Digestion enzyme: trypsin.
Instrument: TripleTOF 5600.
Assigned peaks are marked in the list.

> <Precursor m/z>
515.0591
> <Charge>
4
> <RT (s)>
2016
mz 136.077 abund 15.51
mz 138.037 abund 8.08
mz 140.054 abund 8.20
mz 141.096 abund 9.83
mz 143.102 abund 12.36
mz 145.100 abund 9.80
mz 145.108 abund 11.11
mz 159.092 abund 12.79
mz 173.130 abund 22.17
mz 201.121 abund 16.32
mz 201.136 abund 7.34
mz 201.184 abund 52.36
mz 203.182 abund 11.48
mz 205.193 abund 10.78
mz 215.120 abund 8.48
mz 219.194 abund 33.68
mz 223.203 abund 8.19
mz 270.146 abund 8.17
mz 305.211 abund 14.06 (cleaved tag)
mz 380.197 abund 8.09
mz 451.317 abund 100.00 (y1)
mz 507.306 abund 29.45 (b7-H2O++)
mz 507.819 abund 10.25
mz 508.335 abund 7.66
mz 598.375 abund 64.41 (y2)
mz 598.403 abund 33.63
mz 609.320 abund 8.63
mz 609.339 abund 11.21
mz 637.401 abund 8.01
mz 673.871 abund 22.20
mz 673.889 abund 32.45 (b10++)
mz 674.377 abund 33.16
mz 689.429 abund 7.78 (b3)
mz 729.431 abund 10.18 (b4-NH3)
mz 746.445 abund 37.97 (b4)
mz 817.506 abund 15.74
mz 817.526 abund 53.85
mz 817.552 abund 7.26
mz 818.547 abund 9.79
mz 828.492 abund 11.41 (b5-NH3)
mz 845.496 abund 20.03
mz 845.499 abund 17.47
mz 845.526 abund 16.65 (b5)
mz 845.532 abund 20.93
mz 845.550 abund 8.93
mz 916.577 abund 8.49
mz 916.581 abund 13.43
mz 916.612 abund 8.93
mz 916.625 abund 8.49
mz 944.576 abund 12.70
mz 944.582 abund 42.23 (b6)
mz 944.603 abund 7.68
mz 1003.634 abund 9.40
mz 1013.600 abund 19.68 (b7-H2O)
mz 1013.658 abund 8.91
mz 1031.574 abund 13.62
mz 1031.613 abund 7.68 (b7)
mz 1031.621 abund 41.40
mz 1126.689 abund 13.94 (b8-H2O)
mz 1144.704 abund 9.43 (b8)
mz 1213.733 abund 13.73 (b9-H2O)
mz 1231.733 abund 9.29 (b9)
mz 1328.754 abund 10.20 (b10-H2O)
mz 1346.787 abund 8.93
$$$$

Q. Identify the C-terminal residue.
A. Lysine, i.e. K.

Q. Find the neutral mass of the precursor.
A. By the relation M = (m/z − 1.00728) × 4, M is 2056.207 Da.

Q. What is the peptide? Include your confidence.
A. [iTRAQ8plex]-RVEGVVSLSDIFK[iTRAQ8plex], 99%

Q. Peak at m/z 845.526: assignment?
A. m/z 845.526 is assigned as b5, that is, the first 5 residues (RVEGV), charge 1+.

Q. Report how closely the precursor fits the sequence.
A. The error is -3.4 ppm relative to the theoretical m/z of 515.0608.

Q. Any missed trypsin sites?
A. 1; cleavage was missed after R1.